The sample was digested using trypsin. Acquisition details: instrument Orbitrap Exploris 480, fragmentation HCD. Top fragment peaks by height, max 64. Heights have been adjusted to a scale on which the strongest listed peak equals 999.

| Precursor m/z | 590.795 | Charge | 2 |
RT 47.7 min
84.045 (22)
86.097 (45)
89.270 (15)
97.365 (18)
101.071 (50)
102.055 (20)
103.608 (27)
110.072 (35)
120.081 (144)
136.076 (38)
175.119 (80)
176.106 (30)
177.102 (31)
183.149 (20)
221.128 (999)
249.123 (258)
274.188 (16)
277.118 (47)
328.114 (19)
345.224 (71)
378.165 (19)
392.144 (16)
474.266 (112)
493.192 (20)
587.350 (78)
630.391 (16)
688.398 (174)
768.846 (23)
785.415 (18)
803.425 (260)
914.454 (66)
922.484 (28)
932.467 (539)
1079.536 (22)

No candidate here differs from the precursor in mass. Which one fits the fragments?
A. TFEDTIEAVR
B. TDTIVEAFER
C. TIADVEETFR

A, i.e. TFEDTIEAVR. In terms of matched b and y ions, the counts are 12 for A, 2 for B and 2 for C.

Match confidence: 99%
Matched peaks:
mz,ion
84.045,imm E-H2O
86.097,imm L/I
102.055,imm E
120.081,imm F
175.119,y1
221.128,a2
249.123,b2
274.188,y2
277.118,internal-FE
345.224,y3
378.165,b3
392.144,internal-FED
474.266,y4
493.192,b4
587.350,y5
688.398,y6
785.415,y7-H2O
803.425,y7
914.454,y8-H2O
932.467,y8
1079.536,y9